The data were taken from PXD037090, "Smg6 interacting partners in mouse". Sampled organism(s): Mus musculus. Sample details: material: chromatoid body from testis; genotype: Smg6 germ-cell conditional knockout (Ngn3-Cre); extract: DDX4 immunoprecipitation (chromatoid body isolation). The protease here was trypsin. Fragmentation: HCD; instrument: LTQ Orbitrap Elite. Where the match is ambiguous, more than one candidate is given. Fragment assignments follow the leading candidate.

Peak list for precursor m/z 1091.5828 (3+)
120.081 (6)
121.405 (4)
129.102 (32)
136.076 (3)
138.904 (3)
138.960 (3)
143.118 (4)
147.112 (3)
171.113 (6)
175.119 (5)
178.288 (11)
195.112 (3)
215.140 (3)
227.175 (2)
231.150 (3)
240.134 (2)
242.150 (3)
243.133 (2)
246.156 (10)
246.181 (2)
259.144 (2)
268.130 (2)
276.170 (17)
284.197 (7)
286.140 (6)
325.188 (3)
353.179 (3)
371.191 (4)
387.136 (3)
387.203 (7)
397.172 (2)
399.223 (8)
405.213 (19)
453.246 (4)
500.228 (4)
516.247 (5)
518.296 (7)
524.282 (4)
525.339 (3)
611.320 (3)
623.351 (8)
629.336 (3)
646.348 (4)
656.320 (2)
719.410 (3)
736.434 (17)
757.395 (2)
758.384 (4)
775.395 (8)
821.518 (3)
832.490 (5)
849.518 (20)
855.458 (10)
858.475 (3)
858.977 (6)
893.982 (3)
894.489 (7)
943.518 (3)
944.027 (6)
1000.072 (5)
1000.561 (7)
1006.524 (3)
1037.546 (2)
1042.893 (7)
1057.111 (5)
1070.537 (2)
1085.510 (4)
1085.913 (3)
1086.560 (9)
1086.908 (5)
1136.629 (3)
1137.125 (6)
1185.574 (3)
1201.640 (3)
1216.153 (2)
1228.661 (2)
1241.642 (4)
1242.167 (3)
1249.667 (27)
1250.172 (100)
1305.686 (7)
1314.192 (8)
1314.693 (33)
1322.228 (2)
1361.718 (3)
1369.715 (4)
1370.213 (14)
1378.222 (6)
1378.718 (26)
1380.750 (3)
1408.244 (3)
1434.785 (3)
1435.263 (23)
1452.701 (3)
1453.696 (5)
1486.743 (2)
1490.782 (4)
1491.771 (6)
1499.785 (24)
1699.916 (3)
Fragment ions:
1249.667 → y21 2+
405.213 → b3
276.170 → b2
246.156 → y2
1314.192 → y22 2+
775.395 → b6
284.197 → int IVA
1305.686 → y22-NH3 2+
387.203 → b3-H2O
518.296 → b4
1137.125 → y19 2+ M+1
944.027 → y16 2+ M+1
120.081 → imm F
1378.222 → y23 2+
175.119 → y1
516.247 → int EC[+57.0215]II
1000.072 → y17 2+
1369.715 → y23-NH3 2+
758.384 → b6-NH3
1490.782 → y25-NH3 2+
646.348 → b5
371.191 → int ELQ
136.076 → imm Y
1136.629 → y19 2+
893.982 → y15 2+
1006.524 → y8
1085.913 → precursor-NH3 3+
629.336 → b5-NH3
353.179 → int ELQ-H2O
858.475 → y14 2+
1434.785 → y24 2+
943.518 → y16 2+
1361.718 → y11
1486.743 → b12
259.144 → b2-NH3
757.395 → b6-H2O
Best hit: FKELQEPEC[+57.0215]IIVAPTRELINQIYLEAR (0.99)
Molecular formula: C147H238N38O44S
Monoisotopic mass: 3271.7275 Da
Precursor mass error: -0.3 ppm
Explained intensity: 30%
Backbone bonds with an ion: 14 of 26
From protein: ATP-dependent RNA helicase DDX4 (Ddx4, Q61496)
Location: 333-359
Species: Mus musculus
Precursor neutral mass: 3271.727 Da
Order not shown by the fragments: F1-K2, P7-E8, C9-I10, P14-R16, E17-I19, N20-E25